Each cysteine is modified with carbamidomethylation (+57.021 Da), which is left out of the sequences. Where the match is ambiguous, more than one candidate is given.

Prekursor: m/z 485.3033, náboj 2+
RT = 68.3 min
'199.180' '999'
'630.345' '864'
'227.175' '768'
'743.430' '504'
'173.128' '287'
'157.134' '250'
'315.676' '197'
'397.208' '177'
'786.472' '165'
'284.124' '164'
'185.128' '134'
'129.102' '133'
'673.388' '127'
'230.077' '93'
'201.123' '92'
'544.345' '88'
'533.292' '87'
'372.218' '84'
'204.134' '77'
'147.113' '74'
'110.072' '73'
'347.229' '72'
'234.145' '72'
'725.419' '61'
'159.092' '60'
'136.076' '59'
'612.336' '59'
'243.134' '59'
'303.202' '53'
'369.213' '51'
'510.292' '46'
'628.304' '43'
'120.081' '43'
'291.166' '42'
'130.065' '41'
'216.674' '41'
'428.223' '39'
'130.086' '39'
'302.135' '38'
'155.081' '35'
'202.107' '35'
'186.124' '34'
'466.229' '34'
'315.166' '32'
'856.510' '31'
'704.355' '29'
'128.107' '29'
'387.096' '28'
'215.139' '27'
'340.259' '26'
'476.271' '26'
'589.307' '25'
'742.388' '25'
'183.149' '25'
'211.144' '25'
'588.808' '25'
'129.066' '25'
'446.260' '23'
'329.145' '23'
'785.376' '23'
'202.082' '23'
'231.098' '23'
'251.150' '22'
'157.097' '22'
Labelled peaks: 199.180 a2+, 630.345 y6+, 227.175 b2+, 743.430 y7+, 173.128 internal-LS-CO, 315.676 y6++, 397.208 internal-LPGE, 284.124 internal-PGE, 129.102 y1-H2O+, 201.123 internal-LS, 533.292 y5+, 372.218 y7++, 147.113 y1+, 347.229 y3+, 234.145 y2+, 725.419 y7-H2O+, 612.336 y6-H2O+, 243.134 internal-EL, 130.086 y1-NH3+, 155.081 internal-PG, 856.510 y8+, 215.139 internal-EL-CO, 340.259 b3+, 476.271 y4+, 183.149 internal-LP-CO, 211.144 internal-LP
Match: LILPGELSK (almost certain, 99%)
Formula: C45H80N10O13
Cleavages seen: 8 of 8
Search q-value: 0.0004
Observed mass: 968.592 Da
Residues whose order the peaks leave open: none

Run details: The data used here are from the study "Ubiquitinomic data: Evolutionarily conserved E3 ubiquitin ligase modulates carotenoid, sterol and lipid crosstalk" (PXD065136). organism=Phaffia rhodozyma. Recorded for this sample: strain: CBS 6938; material: cells; time: 12 h culture; extract: K-ε-GG ubiquitin remnant peptide enrichment. enzyme=trypsin. Instrument used: Q Exactive HF-X. Fragmentation used: HCD.